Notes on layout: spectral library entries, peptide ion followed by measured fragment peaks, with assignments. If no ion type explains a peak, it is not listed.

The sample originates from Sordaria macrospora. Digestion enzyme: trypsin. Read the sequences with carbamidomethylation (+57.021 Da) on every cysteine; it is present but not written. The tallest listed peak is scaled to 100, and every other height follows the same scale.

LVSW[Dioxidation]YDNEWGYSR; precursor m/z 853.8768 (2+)
136.076	3	immonium Y
159.113	7	int(VS-28)
175.118	6	y1
185.164	60	a2
187.107	4	int(VS)
213.160	24	b2
262.151	13	y2
300.190	3	b3
306.109	15	int(SW[Dioxidation])
425.213	5	y3
469.169	4	int(SW[Dioxidation]Y)
482.236	31	y4
668.316	34	y5
779.344	3	y6-18
797.354	14	y6
894.367	2	y7-17
911.401	30	y7
1026.426	42	y8
1172.469	2	y9-17
1189.490	46	y9
1390.546	11	y10-17
1407.569	11	y10
1494.583	100	y11
1593.658	2	y12
Match probability: 0.90

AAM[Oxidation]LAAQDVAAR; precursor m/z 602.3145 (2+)
84.045	15	immonium Q-17
86.097	91	immonium L/I
101.071	16	immonium Q
175.118	34	y1
226.117	16	b3-64
290.117	44	b3
403.197	10	b4
410.239	10	b5-64
416.258	13	y4
474.240	11	b5
531.283	10	y5
570.310	12	parent-64^2+
593.797	12	parent-17^2+
659.343	28	y6
730.385	82	y7
801.423	100	y8
914.511	55	y9
Match probability: 0.99